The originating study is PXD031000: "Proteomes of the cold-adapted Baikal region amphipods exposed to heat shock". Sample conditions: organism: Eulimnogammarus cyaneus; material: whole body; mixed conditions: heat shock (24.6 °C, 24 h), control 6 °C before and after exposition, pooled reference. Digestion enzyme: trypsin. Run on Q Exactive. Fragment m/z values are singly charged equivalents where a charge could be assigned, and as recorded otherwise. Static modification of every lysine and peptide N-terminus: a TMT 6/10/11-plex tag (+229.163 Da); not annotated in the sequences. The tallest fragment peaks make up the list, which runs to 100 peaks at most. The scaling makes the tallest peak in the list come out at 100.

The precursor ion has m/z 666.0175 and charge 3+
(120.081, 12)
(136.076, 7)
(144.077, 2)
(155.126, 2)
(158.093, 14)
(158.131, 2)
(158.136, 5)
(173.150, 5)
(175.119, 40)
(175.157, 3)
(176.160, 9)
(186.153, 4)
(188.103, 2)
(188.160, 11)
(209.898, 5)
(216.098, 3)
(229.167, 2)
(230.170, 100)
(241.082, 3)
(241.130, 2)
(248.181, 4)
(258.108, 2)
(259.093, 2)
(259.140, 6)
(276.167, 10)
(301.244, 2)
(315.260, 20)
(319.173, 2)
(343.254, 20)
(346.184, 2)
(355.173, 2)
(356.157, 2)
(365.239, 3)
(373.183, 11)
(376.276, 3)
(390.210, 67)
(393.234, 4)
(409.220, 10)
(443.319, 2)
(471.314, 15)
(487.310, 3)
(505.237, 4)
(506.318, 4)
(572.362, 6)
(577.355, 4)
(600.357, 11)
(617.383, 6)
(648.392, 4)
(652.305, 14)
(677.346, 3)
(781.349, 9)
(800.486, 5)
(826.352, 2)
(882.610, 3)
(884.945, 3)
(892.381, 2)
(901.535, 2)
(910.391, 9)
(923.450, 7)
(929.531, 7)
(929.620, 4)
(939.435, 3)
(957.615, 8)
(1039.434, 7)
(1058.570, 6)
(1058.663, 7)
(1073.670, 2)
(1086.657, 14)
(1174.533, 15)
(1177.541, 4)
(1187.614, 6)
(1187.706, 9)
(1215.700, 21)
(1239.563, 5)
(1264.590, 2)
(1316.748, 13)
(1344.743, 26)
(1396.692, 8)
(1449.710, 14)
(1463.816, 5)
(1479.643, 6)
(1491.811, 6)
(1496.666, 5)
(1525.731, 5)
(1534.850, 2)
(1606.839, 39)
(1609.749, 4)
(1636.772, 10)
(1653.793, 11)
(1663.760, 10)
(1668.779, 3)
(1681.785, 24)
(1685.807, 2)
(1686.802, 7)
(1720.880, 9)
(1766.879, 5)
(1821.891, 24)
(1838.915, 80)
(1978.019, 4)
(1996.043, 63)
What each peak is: {"imm F": 120.08, "y1-NH3": 158.09, "y1": 175.12, "internal-NT-CO": 188.10, "internal-NT": 216.10, "tag ion": 230.17, "internal-EE-H2O": 241.08, "internal-QE": 258.11, "internal-EE": 259.09, "y2-NH3": 259.14, "y2": 276.17, "a1": 315.26, "b1": 343.25, "y3-NH3": 373.18, "y3": 390.21, "a2": 443.32, "b2": 471.31, "internal-EK": 487.31, "y4": 505.24, "a3": 572.36, "b3": 600.36, "y5": 652.31, "y6": 781.35, "y7-H2O": 892.38, "y7": 910.39, "a4": 929.62, "b4": 957.62, "y8": 1039.43, "a5": 1058.66, "b5": 1086.66, "a6": 1187.71, "b6": 1215.70, "a7": 1316.75, "b7": 1344.74, "y9": 1396.69, "a8": 1463.82, "b8": 1491.81, "y10": 1525.73, "b9": 1606.84, "y11-NH3": 1636.77, "y11": 1653.79, "b10": 1720.88, "p": 1996.04}
Call: IQEKEEEFDNTR - very high, 99%
Cleavages seen: 11 of 11
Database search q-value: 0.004
Stretches of unproven order: none